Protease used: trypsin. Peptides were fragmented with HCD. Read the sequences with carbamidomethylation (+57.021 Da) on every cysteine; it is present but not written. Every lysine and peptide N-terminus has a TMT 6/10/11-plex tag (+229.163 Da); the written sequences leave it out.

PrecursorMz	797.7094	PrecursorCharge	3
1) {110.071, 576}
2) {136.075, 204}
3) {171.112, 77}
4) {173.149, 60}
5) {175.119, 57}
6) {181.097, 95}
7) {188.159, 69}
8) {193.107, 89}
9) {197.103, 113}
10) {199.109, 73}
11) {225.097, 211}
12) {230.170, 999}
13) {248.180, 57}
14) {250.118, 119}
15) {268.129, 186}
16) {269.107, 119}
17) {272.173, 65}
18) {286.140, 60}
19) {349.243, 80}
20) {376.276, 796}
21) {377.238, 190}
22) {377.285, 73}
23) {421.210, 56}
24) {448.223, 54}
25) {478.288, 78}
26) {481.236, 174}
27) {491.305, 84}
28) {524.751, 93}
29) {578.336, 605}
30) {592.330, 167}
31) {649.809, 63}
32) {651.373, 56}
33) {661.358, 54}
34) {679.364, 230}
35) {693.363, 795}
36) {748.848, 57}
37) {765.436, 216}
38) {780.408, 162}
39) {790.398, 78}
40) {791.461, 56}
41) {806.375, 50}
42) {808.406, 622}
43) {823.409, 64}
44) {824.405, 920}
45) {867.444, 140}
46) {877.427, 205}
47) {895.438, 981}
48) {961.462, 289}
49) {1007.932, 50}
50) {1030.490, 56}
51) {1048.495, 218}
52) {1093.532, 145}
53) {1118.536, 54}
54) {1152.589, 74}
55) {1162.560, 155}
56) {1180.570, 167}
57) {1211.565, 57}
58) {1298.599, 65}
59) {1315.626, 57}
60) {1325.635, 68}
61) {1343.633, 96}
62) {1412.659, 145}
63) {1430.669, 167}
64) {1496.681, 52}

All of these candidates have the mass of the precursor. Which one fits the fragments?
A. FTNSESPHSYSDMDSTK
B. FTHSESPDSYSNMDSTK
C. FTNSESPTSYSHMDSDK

C fits best. Matched fragment ions of the b and y series: 10 for A, 4 for B and 23 for C.

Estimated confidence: near certain, 99%
Annotated peaks: 376.276 is y1 | 491.305 is y2 | 578.336 is y3 | 693.363 is y4 | 824.405 is y5 | 961.462 is y6 | 481.236 is y6 2+ | 1048.495 is y7 | 524.751 is y7 2+ | 1211.565 is y8 | 1298.599 is y9 | 1496.681 is y11 | 748.848 is y11 2+ | 377.238 is b1 | 478.288 is b2 | 592.330 is b3 | 679.364 is b4 | 808.406 is b5 | 895.438 is b6 | 1093.532 is b8 | 1180.570 is b9 | 1343.633 is b10 | 1430.669 is b11 | 1030.490 is y7-H2O | 661.358 is b4-H2O | 790.398 is b5-H2O | 877.427 is b6-H2O | 1162.560 is b9-H2O | 1325.635 is b10-H2O | 1412.659 is b11-H2O | 349.243 is a1 | 780.408 is a5 | 867.444 is a6 | 171.112 is int PT-CO | 181.097 is int PT-H2O | 197.103 is int SH-CO | 199.109 is int PT | 225.097 is int SH | 268.129 is int SPT-H2O | 269.107 is int HM | 286.140 is int SPT | 110.071 is immonium H | 136.075 is immonium Y | 230.170 is cleaved tag